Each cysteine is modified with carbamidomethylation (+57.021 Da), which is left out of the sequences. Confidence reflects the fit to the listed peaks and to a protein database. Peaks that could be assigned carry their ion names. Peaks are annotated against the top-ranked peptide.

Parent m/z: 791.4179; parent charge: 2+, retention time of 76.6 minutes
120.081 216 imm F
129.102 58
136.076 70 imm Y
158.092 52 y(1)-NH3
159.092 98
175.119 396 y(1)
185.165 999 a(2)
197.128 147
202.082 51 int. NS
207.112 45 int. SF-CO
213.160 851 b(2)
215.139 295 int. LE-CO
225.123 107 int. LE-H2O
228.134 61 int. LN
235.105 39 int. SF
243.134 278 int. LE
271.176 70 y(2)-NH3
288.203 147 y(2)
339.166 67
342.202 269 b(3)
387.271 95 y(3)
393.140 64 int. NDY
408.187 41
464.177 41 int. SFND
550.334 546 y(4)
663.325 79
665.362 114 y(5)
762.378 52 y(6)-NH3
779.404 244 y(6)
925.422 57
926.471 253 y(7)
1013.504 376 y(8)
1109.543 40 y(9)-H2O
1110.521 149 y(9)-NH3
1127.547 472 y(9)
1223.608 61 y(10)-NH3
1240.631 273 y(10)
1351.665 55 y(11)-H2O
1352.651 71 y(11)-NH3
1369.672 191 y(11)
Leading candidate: VLELNSFNDYVLR
Estimated confidence: very high
Chemical formula: C72H112N18O22
Monoisotopic mass: 1580.8199 Da
Precursor mass error: +0.9 ppm
Bonds covered: 11 of 12
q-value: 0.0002
Protein match: Probable endolytic peptidoglycan transglycosylase RlpA (rlpA, Q73L35)
Protein positions: 245-257
Protein's organism: Treponema denticola
Measured neutral mass: 1580.821 Da

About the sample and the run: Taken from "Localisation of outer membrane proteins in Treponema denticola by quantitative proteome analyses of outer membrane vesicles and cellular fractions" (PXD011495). Source species: Treponema denticola ATCC 35405. Sample conditions: strain: ATCC 35405. Proteins were proteolysed with trypsin. The mass spectrometer was Q Exactive.